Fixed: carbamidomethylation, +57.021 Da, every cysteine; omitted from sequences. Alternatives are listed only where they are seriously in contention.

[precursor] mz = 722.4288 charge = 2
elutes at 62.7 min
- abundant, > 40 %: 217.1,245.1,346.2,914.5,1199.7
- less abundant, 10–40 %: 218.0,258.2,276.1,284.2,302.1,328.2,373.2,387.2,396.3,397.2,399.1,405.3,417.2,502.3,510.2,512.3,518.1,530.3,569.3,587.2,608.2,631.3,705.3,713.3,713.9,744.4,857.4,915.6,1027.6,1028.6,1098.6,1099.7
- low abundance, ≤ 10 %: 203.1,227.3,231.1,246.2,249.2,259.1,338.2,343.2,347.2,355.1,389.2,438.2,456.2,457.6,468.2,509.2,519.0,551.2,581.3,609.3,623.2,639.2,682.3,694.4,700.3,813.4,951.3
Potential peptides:
#1 PFTALGIILLEEK (very strong)
Modifications: none | Calculated monoisotopic mass: 1442.8385 Da | Mass error: +3.2 ppm | Cleavages seen: 10 of 12 | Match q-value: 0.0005 | Protein: Penicillin-binding protein 4* (pbpE, P32959) | Protein positions: 65-77
Assignments:
a2	217.1
y8	914.5
b2	245.1
y11	1199.7
b3	346.2
b4	417.2
y9	1027.6
y5	631.3
b4-H2O	399.1
y10	1098.6
y4	518.1
y6	744.4
y8 13C	915.6
b3-H2O	328.2
y2	276.1
y2-H2O	258.2
p-H2O++	713.3
b6-H2O	569.3
a5	502.3
b5	530.3
y10 13C	1099.7
y3-H2O	387.2
y3	405.3
y9 13C	1028.6
y7	857.4
b5-H2O	512.3
b6	587.2
a4	389.2
b7	700.3
b7-H2O	682.3
b8	813.4
y4 13C	519.0

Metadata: Sampled organism(s): Bacillus subtilis subsp. subtilis NCIB 3610 = ATCC 6051 = DSM 10. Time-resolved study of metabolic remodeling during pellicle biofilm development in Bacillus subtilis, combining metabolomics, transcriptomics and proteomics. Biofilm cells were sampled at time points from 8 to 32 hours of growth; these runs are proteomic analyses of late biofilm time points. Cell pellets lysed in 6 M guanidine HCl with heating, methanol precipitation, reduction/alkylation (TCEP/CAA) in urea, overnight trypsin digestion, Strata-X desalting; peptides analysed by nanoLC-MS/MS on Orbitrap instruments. Experimental condition: strain: NCIB 3610; material: pellicle biofilm cells; time: 32 h. Proteins were proteolysed with trypsin. Peptide fragmentation: HCD. MS2 resolution: low (0.5 m/z tolerance).